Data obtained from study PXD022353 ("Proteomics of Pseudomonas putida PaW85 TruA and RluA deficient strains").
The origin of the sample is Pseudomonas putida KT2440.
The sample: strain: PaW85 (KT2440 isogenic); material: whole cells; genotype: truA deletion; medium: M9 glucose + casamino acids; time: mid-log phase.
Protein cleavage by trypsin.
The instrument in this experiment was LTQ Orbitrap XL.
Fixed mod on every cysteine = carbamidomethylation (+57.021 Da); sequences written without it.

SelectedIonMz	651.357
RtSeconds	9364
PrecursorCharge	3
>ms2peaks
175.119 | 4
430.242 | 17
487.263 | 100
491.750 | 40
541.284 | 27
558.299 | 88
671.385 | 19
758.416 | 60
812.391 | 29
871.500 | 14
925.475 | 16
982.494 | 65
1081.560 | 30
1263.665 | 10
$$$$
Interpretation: RPQSDEVIGVLSIAGPSAR (99%)
Monoisotopic mass: 1951.0487 Da
Share of listed intensity explained: 100%
Bond coverage: 10 of 18
Source protein: Transcriptional regulator, IclR family (PP_2601, Q88JP8)
Protein positions: 209-227
Measured neutral mass: 1951.049 Da
Residues whose order the peaks leave open: R1-V7, P16-A18
Peak labels:
  487.263 y5
  558.299 y6
  982.494 b9
  758.416 y8
  491.750 b9(2+)
  1081.560 b10
  812.391 b7
  541.284 b10(2+)
  671.385 y7
  430.242 y4
  925.475 b8
  871.500 y9
  1263.665 b12-H2O
  175.119 y1